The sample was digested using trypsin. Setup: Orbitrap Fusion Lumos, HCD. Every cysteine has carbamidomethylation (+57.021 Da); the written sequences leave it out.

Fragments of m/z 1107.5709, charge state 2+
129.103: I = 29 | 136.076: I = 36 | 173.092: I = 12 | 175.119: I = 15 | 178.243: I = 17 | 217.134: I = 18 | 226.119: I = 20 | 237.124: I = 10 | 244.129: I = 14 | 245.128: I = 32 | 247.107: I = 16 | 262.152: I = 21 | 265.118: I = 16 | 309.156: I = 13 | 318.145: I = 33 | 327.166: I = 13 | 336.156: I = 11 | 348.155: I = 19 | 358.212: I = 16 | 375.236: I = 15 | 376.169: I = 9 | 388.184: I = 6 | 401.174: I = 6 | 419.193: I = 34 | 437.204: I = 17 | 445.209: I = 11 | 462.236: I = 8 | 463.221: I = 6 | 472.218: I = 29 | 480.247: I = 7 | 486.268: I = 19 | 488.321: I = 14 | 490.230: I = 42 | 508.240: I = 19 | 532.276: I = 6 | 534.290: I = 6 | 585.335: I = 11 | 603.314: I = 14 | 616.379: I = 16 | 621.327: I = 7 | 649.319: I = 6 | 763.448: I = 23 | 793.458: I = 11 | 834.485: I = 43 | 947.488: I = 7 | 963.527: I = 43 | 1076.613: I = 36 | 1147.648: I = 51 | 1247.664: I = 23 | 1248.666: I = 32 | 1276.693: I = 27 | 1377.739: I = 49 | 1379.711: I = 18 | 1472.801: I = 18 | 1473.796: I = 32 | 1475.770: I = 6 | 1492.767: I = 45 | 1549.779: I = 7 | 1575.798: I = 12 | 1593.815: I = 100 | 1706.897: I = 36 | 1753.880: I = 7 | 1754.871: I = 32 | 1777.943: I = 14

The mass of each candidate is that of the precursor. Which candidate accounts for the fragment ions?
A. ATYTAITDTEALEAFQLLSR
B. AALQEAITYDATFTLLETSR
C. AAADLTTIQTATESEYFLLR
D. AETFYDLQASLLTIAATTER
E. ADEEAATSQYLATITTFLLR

ATYTAITDTEALEAFQLLSR, option A. Matching the b and y ions to the spectrum gives 21 for A, 2 for B, 1 for C, 1 for D and 1 for E.

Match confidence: 0.99
Fragment ions: 175.119 y1 | 262.152 y2 | 375.236 y3 | 488.321 y4 | 616.379 y5 | 763.448 y6 | 834.485 y7 | 963.527 y8 | 1076.613 y9 | 1147.648 y10 | 1276.693 y11 | 1377.739 y12 | 1492.767 y13 | 1593.815 y14 | 1706.897 y15 | 1777.943 y16 | 173.092 b2 | 336.156 b3 | 437.204 b4 | 508.240 b5 | 621.327 b6 | 358.212 y3-NH3 | 1575.798 y14-H2O | 318.145 b3-H2O | 419.193 b4-H2O | 490.230 b5-H2O | 603.314 b6-H2O | 480.247 a5 | 237.124 internal TY-CO | 247.107 internal TY-H2O | 265.118 internal TY | 348.155 internal EAF | 136.076 immonium Y